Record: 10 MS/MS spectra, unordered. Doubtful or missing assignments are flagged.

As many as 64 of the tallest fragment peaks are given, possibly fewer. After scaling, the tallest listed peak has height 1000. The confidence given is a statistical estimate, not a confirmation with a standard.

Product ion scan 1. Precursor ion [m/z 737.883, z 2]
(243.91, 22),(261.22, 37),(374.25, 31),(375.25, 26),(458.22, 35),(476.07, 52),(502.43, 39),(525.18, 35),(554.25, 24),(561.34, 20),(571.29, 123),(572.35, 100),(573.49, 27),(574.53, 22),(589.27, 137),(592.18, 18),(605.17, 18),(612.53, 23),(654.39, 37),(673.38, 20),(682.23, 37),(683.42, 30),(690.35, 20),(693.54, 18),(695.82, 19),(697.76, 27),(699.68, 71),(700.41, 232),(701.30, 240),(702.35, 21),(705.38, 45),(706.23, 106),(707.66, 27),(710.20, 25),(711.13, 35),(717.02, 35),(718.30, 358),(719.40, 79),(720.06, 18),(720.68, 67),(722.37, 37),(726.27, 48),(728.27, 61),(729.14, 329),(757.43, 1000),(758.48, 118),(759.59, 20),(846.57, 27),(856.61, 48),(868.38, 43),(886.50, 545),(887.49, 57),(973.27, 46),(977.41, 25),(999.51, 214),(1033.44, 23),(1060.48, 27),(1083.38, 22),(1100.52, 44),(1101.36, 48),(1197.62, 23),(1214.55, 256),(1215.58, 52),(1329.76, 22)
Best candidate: not identified

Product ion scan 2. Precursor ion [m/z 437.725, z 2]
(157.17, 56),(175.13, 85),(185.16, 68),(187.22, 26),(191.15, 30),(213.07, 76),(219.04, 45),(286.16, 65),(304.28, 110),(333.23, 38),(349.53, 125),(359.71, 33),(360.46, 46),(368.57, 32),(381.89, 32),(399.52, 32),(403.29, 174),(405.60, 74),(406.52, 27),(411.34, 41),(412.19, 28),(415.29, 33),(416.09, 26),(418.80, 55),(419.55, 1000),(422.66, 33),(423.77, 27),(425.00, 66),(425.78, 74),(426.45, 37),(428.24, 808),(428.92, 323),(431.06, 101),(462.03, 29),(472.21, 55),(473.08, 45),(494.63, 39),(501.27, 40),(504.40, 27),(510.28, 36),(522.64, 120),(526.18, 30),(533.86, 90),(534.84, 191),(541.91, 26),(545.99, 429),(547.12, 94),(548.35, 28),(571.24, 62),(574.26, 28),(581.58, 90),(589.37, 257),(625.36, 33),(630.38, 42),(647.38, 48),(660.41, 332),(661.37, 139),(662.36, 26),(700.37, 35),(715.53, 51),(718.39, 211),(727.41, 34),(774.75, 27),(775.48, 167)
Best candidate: VGEWVER (prob. 0.90)
Chemical formula: C39H59N11O12
Backbone bonds with an ion: 6 of 6
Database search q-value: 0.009
Interpreted peaks: 175.13 y1 +R, 304.28 y2 +E, 403.29 y3 +V, 589.37 y4 +W, 718.39 y5 +E, 775.48 y6 +G, 472.21 b4, 428.24 prec-18(2+)

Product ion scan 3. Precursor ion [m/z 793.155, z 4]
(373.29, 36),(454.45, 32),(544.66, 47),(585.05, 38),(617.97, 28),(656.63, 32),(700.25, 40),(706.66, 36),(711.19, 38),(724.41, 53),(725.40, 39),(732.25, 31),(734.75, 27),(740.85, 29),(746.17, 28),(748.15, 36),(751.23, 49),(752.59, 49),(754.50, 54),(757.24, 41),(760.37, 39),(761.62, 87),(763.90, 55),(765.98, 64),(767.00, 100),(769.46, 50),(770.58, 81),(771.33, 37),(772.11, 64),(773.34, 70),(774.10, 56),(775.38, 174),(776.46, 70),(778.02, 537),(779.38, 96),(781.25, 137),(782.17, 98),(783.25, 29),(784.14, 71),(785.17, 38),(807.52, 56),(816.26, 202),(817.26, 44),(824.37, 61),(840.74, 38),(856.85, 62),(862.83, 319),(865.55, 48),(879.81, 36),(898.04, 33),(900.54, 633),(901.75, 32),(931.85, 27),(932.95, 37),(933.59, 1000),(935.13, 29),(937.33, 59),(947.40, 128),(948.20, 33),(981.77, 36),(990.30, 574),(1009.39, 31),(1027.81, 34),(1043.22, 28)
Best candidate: none found

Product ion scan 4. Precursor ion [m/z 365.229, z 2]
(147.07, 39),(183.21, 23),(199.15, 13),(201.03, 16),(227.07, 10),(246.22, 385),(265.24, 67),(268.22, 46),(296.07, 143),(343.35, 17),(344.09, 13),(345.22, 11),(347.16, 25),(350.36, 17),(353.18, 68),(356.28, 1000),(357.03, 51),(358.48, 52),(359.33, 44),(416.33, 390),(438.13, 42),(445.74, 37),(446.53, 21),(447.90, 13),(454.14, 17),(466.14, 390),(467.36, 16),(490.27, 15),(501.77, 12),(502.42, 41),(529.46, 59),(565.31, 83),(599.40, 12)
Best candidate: EAIGLVK (prob. 0.85); alternatively something else (prob. 0.15)
Chemical formula: C33H60N8O10
Backbone bonds with an ion: 5 of 6
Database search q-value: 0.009
Interpreted peaks: 147.07 y1 +K, 246.22 y2 +V, 359.33 y3 +L, 416.33 y4 +G, 529.46 y5 +I, 265.24 y5(2+), 183.21 b2-18, 296.07 b3-18, 353.18 b4-18, 565.31 b6-18, 356.28 prec-18(2+)

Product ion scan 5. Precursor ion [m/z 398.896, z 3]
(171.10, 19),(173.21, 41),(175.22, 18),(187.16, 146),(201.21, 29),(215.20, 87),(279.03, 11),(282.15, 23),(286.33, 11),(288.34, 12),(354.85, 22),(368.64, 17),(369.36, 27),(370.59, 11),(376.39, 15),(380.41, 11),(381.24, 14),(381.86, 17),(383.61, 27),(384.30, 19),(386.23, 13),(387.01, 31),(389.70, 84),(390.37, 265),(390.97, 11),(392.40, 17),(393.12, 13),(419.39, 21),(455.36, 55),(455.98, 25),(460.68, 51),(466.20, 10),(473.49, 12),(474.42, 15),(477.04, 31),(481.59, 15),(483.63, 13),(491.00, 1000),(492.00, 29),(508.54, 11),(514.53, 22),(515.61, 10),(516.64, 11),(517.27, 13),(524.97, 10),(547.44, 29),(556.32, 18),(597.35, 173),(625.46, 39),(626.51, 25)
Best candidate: TLAFASSLKEK (prob. 0.95)
Chemical formula: C54H91N13O17
Backbone bonds with an ion: 3 of 10
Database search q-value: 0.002
Interpreted peaks: 455.36 y8(2+), 491.00 y9(2+) +A, 547.44 y10(2+) +L, 215.20 b2 +TL, 187.16 a2

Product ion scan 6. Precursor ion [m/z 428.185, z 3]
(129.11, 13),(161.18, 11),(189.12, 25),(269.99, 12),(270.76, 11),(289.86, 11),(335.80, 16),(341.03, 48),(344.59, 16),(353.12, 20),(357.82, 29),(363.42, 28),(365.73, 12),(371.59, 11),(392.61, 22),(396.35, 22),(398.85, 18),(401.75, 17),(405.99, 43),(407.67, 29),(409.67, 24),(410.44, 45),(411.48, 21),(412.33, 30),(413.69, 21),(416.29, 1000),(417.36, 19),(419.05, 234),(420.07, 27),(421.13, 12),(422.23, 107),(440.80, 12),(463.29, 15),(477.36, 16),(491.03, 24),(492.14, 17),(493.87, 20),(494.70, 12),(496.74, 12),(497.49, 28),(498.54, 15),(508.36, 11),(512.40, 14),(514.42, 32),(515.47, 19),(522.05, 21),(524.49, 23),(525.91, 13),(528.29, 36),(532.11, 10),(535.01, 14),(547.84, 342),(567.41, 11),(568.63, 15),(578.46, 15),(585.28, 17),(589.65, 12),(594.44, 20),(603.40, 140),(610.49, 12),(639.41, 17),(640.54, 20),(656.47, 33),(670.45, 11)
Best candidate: STTMHMMANMK (prob. 0.80); alternatively something else (prob. 0.20)
Interpreted peaks: 594.44 y5, 363.42 y6(2+) +M, 497.49 y8(2+) +MH, 547.84 y9(2+) +T, 189.12 b2 +ST, 422.23 prec-18(3+)

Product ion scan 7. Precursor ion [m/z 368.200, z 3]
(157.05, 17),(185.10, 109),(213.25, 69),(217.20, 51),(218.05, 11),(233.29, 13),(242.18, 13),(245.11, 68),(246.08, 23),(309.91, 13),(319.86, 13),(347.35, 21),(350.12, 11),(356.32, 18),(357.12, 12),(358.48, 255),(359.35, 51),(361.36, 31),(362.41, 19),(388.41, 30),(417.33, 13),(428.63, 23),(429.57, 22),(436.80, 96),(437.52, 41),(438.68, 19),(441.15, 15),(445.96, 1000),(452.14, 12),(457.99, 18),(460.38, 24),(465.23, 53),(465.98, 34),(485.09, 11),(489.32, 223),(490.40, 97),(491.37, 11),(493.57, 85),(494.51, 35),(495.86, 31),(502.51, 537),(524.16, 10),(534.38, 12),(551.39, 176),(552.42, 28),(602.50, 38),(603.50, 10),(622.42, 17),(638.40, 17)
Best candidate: VLDHNYTLK (prob. 0.80); alternatively something else (prob. 0.20)
Interpreted peaks: 361.36 y3 +TLK, 388.41 y6(2+) +HNY, 445.96 y7(2+) +D, 502.51 y8(2+) +L, 213.25 b2 +VL, 465.23 b4 +DH, 436.80 y7-18(2+), 493.57 y8-18(2+), 185.10 a2

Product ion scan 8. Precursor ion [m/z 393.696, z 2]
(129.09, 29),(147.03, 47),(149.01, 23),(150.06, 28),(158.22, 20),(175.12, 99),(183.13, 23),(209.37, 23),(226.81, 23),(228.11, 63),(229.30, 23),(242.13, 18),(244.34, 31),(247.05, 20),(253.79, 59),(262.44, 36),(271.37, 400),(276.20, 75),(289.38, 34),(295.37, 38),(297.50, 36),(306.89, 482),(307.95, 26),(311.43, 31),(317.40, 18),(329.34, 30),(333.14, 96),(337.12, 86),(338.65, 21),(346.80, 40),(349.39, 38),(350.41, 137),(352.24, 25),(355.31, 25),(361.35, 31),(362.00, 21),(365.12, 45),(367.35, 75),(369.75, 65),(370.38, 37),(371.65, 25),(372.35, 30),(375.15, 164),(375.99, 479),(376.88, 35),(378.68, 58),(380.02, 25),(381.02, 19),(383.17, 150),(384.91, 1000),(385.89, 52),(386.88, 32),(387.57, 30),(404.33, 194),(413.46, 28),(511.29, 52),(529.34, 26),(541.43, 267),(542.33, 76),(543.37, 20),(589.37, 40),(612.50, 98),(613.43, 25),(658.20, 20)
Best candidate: no reliable match

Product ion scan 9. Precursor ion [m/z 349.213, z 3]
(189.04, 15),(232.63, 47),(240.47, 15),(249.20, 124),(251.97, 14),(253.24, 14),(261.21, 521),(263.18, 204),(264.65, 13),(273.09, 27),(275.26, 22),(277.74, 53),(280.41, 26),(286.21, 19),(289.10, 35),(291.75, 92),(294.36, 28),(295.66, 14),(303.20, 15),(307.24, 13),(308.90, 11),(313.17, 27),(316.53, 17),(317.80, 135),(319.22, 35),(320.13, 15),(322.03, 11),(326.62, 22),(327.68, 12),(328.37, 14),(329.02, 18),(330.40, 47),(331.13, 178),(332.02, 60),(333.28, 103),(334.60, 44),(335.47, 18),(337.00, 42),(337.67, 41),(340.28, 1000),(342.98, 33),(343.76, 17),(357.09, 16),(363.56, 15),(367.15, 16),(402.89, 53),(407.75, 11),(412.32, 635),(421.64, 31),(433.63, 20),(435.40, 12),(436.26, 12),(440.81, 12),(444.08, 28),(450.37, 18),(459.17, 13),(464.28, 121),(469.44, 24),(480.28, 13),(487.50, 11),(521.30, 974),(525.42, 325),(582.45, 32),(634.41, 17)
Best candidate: unidentified

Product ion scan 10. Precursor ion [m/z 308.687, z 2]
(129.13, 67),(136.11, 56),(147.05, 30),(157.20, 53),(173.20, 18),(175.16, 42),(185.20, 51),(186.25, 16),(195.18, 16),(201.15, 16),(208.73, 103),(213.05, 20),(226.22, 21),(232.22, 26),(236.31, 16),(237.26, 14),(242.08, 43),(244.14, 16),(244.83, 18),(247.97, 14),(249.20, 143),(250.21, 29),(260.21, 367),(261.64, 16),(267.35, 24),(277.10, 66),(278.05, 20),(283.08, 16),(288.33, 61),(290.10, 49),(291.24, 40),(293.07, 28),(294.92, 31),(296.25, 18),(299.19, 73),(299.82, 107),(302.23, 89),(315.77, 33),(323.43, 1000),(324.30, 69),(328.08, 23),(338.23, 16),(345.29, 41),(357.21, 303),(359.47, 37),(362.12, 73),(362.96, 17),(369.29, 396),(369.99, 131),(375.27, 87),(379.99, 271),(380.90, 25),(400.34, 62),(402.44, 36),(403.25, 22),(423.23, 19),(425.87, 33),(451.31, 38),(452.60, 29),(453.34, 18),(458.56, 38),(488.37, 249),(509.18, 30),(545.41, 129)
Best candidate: unknown

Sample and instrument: Species listed for the study: Bathymodiolus thermophilus and Bathymodiolus azoricus. The digestion used trypsin. Fragments were measured at unit resolution, so match them within 0.5 m/z.